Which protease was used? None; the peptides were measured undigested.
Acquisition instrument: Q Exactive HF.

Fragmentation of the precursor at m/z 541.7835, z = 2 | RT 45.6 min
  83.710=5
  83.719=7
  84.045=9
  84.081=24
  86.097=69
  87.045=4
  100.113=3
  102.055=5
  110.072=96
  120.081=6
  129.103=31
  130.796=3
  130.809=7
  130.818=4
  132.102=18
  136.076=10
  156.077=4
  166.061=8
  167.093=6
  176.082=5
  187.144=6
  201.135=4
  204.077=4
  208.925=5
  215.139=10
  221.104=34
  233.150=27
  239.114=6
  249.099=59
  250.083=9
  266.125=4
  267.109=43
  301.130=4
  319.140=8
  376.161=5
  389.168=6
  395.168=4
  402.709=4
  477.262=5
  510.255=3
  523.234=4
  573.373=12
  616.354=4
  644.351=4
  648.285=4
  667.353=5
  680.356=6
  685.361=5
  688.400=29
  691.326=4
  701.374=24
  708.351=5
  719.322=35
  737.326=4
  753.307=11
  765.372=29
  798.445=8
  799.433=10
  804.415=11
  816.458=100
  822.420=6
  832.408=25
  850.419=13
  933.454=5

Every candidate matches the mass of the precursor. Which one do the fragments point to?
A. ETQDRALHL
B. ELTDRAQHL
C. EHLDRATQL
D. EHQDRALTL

D. Tally of matched b and y ions: 2 for A, 2 for B, 4 for C and 10 for D.

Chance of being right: 0.99
Matched peaks: 84.045 is imm. E-H2O, 86.097 is imm. L/I, 102.055 is a1, 110.072 is imm. H, 132.102 is y1, 215.139 is y2-H2O, 233.150 is y2, 239.114 is a2, 249.099 is b2-H2O, 266.125 is int. HQ, 267.109 is b2, 395.168 is b3, 477.262 is y8²⁺, 573.373 is y5, 648.285 is b5-H2O, 688.400 is y6, 719.322 is b6-H2O, 737.326 is b6, 798.445 is y7-H2O, 799.433 is y7-NH3, 816.458 is y7, 822.420 is a7, 832.408 is b7-H2O, 850.419 is b7, 933.454 is b8-H2O